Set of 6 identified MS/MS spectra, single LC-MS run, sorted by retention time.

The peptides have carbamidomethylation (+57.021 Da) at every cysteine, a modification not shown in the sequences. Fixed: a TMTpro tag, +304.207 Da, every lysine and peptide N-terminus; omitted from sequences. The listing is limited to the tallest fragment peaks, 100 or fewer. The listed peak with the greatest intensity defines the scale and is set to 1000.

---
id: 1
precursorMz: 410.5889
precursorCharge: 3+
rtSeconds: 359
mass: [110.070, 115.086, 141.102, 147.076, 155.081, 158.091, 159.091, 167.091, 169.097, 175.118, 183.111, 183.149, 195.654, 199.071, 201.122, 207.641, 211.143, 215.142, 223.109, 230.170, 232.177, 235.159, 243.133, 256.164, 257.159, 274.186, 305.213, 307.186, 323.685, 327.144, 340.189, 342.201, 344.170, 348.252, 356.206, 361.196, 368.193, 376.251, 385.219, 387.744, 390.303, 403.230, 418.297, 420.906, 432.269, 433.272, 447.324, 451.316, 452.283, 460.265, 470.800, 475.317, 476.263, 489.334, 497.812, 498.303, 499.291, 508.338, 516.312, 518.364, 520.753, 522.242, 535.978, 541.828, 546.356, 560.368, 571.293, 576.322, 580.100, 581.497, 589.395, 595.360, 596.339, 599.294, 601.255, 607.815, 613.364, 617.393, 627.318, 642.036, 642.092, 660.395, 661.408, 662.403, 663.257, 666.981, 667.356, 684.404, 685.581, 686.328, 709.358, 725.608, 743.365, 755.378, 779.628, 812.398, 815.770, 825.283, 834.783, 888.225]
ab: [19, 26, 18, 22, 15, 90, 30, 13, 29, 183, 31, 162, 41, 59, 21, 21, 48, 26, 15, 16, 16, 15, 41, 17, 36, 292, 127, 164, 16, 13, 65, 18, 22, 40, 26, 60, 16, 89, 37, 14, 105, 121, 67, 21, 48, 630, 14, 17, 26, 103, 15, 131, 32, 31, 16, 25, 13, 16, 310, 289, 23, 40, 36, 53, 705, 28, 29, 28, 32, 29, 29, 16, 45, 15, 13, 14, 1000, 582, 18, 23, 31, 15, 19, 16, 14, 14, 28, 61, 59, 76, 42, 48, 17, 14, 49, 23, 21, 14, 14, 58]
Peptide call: AGLAPLEVR (confident)
Modifications: only the fixed ones | Calculated monoisotopic mass: 1228.7464 Da | Backbone bonds with an ion: 8 of 8 | Source protein: Filamin-B (FLNB, O75369)
Marked peaks: internal AP-CO = 141.102; y1-NH3 = 158.091; internal AP = 169.097; y1 = 175.118; internal PL-CO = 183.149; internal PL = 211.143; internal LE = 243.133; y2-NH3 = 257.159; y2 = 274.186; tag ion = 305.213; y5 2+ = 307.186; internal PLE = 340.189; internal LEV = 342.201; a1 = 348.252; b1 = 376.251; y3-H2O = 385.219; y3 = 403.230; b2 = 433.272; y4-H2O = 498.303; y4-NH3 = 499.291; y4 = 516.312; a3 = 518.364; b3 = 546.356; a4 = 589.395; y5-H2O = 595.360; y5-NH3 = 596.339; y5 = 613.364; b4 = 617.393; y6 = 684.404

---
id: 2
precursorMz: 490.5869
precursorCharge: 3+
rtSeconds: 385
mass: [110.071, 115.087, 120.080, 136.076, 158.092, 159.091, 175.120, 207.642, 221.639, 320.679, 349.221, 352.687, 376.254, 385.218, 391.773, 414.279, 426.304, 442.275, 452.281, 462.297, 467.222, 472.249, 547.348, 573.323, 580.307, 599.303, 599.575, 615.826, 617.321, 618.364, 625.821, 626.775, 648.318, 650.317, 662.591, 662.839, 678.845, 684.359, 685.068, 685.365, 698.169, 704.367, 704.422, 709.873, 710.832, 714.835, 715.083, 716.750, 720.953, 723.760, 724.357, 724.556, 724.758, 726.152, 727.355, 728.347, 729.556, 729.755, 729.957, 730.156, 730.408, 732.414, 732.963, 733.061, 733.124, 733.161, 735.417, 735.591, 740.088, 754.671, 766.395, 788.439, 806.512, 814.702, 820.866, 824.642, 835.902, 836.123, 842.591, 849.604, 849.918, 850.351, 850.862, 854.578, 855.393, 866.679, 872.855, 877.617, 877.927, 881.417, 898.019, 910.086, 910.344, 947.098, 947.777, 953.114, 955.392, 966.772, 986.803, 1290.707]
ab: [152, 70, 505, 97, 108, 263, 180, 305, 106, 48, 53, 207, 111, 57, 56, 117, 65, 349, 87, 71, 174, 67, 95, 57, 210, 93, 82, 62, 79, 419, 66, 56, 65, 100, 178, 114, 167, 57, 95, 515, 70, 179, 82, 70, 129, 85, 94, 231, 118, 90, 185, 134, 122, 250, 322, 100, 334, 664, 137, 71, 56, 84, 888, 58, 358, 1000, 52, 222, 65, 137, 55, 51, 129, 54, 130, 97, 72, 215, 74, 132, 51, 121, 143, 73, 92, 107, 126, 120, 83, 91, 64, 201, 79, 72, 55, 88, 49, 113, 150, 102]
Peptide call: HFDWLYER (confident)
Modifications: only the fixed ones | Calculated monoisotopic mass: 1468.7424 Da | Backbone bonds with an ion: 6 of 7 | Source protein: Sorting nexin-9 (SNX9, Q9Y5X1)
Marked peaks: imm. H = 110.071; imm. F = 120.080; imm. Y = 136.076; y1-NH3 = 158.092; imm. W = 159.091; y1 = 175.120; b1 2+ = 221.639; b3 2+ = 352.687; a1 = 414.279; b1 = 442.275; y3 = 467.222; y4 = 580.307; b7 2+ = 648.318; b3 = 704.367; y5 = 766.395; y6 = 881.417

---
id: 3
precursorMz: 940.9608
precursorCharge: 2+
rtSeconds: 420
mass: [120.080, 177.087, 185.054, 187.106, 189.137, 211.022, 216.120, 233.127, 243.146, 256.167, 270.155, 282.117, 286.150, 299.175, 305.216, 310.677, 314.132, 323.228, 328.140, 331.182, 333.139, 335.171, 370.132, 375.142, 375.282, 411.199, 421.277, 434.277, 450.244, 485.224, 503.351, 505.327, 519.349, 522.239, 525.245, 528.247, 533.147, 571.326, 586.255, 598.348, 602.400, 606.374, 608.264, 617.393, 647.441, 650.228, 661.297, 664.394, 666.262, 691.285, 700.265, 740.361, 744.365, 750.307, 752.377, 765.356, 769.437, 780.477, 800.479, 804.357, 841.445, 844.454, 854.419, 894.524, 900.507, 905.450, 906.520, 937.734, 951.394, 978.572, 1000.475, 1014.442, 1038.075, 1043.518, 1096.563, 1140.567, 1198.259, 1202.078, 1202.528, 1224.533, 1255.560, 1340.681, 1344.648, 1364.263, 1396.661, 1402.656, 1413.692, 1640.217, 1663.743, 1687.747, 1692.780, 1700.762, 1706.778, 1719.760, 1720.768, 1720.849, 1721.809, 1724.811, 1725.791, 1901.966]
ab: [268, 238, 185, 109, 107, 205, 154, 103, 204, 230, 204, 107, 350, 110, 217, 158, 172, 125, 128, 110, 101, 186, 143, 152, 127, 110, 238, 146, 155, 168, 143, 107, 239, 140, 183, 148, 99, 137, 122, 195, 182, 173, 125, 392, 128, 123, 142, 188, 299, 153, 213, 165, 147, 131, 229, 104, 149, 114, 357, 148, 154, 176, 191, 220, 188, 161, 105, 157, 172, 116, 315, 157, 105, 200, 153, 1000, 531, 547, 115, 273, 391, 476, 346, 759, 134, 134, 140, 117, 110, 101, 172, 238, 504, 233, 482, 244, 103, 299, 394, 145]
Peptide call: SSFDQMVSGTSFQR (confident)
Modifications: only the fixed ones | Calculated monoisotopic mass: 1879.9059 Da | Backbone bonds with an ion: 7 of 13 | Source protein: 2-oxoglutarate dehydrogenase-like, mitochondrial (OGDHL, Q9ULD0)
Marked peaks: imm. F = 120.080; y2-NH3 = 286.150; tag ion = 305.216; y3 = 450.244; a3 = 598.348; y7-NH3 = 765.356; b6 = 1000.475; y10 = 1140.567; y11 = 1255.560; b10 = 1344.648; y12 = 1402.656; b11-H2O = 1413.692; b13 = 1706.778

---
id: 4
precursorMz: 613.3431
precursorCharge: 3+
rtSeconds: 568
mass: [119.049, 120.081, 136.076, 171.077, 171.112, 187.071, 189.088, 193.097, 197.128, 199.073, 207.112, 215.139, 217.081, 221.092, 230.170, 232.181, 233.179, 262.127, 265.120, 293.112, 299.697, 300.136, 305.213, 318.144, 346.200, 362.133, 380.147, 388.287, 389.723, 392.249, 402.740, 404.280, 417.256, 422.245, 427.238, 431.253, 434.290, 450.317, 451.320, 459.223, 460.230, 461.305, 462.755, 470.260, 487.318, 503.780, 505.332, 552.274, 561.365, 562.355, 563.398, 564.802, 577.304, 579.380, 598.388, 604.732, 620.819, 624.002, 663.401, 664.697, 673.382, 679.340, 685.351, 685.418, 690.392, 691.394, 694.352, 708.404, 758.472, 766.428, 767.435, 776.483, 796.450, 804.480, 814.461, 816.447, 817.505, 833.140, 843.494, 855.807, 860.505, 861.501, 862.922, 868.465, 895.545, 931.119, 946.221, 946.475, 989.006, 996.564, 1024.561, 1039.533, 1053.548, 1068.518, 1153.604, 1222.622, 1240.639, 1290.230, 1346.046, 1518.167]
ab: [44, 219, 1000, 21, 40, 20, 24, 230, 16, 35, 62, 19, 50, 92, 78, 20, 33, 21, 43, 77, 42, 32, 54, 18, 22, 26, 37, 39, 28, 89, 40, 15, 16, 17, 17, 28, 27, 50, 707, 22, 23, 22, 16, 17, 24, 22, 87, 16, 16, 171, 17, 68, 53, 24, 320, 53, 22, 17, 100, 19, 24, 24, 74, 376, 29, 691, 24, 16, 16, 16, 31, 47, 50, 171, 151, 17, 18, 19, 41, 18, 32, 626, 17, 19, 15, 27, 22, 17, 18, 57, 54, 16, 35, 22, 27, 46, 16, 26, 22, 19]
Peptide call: SLGELGYESFK (confident)
Modifications: only the fixed ones | Calculated monoisotopic mass: 1837.0119 Da | Backbone bonds with an ion: 10 of 10 | Source protein: Opioid growth factor receptor-like protein 1 (OGFRL1, Q5TC84)
Marked peaks: imm. F = 120.081; imm. Y = 136.076; internal LG = 171.112; internal GE = 187.071; internal ES-CO = 189.088; internal GY-CO = 193.097; internal ES-H2O = 199.073; internal ES = 217.081; internal GY = 221.092; internal YE-CO = 265.120; internal YE = 293.112; y2 2+ = 299.697; tag ion = 305.213; internal YES-H2O = 362.133; internal YES = 380.147; b1 = 392.249; y1-NH3 = 434.290; y1 = 451.320; b2-H2O = 487.318; b2 = 505.332; b3 = 562.355; y2 = 598.388; a4 = 663.401; b4-H2O = 673.382; y3 = 685.418; b4 = 691.394; a5 = 776.483; y4-H2O = 796.450; b5 = 804.480; y4 = 814.461; b6-H2O = 843.494; b6 = 861.501; a7 = 996.564; b7 = 1024.561; b8 = 1153.604; b9-H2O = 1222.622; b9 = 1240.639

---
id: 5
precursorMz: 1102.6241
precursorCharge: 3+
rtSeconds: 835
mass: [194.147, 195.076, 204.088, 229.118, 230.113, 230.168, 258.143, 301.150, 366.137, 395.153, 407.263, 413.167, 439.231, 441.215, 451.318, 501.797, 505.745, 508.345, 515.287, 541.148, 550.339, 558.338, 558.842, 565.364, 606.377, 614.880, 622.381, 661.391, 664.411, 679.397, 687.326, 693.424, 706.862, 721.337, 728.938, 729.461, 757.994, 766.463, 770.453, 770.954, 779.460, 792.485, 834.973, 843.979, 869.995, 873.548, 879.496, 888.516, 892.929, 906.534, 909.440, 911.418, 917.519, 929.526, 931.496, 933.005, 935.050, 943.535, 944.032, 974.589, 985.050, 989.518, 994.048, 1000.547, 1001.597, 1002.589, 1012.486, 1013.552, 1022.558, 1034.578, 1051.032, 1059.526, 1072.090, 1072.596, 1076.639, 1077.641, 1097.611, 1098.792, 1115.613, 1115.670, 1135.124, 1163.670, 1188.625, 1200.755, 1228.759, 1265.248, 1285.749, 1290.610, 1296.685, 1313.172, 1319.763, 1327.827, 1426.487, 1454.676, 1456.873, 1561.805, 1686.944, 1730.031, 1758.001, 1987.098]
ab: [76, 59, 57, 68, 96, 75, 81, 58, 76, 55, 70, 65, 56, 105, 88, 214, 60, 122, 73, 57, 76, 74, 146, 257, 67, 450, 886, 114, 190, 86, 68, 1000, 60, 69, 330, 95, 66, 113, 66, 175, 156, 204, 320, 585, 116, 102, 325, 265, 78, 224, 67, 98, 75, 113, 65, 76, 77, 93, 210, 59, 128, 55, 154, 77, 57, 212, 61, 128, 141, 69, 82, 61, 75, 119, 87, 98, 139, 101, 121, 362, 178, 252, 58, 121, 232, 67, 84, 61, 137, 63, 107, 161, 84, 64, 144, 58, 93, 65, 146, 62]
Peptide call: RAELVEIIVETEAQTGVSGINVAGGGK (confident)
Modifications: only the fixed ones | Calculated monoisotopic mass: 3304.8488 Da | Backbone bonds with an ion: 22 of 26 | Source protein: Periaxin (PRX, Q9BXM0)
Marked peaks: internal VE = 229.118; internal QT = 230.113; internal TGV = 258.143; internal AQT = 301.150; y1 = 451.318; b6 2+ = 501.797; y2 = 508.345; b7 2+ = 558.338; y3 = 565.364; b8-NH3 2+ = 606.377; b8 2+ = 614.880; y4 = 622.381; b3 = 661.391; b9 2+ = 664.411; y5 = 693.424; b10 2+ = 728.938; b11-H2O 2+ = 770.453; b11-NH3 2+ = 770.954; b11 2+ = 779.460; y6 = 792.485; b12-H2O 2+ = 834.973; b12 2+ = 843.979; b5 = 873.548; b13 2+ = 879.496; y7 = 906.534; b14 2+ = 943.535; a6 = 974.589; b15-H2O 2+ = 985.050; b15 2+ = 994.048; b6 = 1002.589; b16-H2O 2+ = 1013.552; b16 2+ = 1022.558; b17 2+ = 1072.090; b17 2+ M+1 = 1072.596; y9 = 1076.639; y9 M+1 = 1077.641; b18 2+ = 1115.613; b7 = 1115.670; b19-H2O 2+ = 1135.124; y10 = 1163.670; a8 = 1200.755; b8 = 1228.759; y12 = 1319.763; b9 = 1327.827; b10 = 1456.873; b12 = 1686.944; b13 = 1758.001; b15 = 1987.098

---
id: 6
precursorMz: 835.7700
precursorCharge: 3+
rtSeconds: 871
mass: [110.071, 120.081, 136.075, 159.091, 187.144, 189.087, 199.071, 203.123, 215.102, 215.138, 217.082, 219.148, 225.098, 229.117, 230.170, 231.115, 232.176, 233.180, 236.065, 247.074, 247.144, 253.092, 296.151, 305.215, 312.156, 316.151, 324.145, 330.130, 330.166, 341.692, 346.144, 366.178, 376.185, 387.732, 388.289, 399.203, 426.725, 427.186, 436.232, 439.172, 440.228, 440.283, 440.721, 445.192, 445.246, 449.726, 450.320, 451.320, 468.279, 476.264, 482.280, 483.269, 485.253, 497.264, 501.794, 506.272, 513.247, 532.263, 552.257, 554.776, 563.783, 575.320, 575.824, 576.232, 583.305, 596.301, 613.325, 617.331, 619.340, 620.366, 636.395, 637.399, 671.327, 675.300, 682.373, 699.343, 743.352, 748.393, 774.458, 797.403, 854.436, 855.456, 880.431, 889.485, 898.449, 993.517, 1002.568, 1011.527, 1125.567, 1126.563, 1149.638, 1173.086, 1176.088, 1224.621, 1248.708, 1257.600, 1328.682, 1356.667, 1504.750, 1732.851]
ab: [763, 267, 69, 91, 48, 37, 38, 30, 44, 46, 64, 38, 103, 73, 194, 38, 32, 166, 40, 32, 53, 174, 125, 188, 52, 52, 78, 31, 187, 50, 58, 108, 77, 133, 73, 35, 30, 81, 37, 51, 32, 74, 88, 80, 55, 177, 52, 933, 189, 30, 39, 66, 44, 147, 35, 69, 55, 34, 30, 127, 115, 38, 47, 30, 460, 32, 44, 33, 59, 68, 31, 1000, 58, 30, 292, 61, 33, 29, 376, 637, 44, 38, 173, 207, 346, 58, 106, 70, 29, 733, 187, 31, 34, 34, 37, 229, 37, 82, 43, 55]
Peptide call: YDVDTLDMVFLDHWK (confident)
Modifications: only the fixed ones | Calculated monoisotopic mass: 2504.2907 Da | Backbone bonds with an ion: 14 of 14 | Source protein: Catechol O-methyltransferase (COMT, P21964)
Marked peaks: imm. H = 110.071; imm. F = 120.081; imm. Y = 136.075; imm. W = 159.091; internal TL-CO = 187.144; internal DT-CO = 189.087; internal DT-H2O = 199.071; internal MV-CO = 203.123; internal DV = 215.102; internal TL = 215.138; internal DT = 217.082; internal VF-CO = 219.148; internal DH-CO = 225.098; internal LD = 229.117; internal MV = 231.115; internal DM = 247.074; internal VF = 247.144; internal DH = 253.092; internal HW-CO = 296.151; tag ion = 305.215; internal DTL-H2O = 312.156; internal VDT = 316.151; internal HW = 324.145; internal DVD = 330.130; internal DTL = 330.166; internal DMV = 346.144; internal LDH = 366.178; internal FLD = 376.185; y3 2+ = 387.732; internal DHW = 439.172; a1 = 440.283; internal DTLD = 445.192; y4 2+ = 445.246; y1 = 451.320; b1 = 468.279; internal FLDH = 513.247; internal LDHW = 552.257; y6 2+ = 575.320; y6 2+ M+1 = 575.824; b2 = 583.305; y2 = 637.399; b3 = 682.373; y3 = 774.458; b4 = 797.403; b5-H2O = 880.431; y4 = 889.485; b5 = 898.449; b6-H2O = 993.517; y5 = 1002.568; b6 = 1011.527; b7 = 1126.563; y6 = 1149.638; y7 = 1248.708; b8 = 1257.600; a9 = 1328.682; b9 = 1356.667

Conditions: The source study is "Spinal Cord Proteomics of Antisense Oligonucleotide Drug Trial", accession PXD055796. The sample analysed here came from Homo sapiens. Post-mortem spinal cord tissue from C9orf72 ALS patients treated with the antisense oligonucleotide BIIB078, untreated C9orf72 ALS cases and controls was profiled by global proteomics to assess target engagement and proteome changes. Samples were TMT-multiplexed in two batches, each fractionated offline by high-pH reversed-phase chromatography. The sample: run type: fraction series; material: spinal cord tissue; extract: high-pH reversed-phase peptide fraction; fraction: 87. Proteolysis: trypsin. Acquired on Orbitrap Astral with HCD.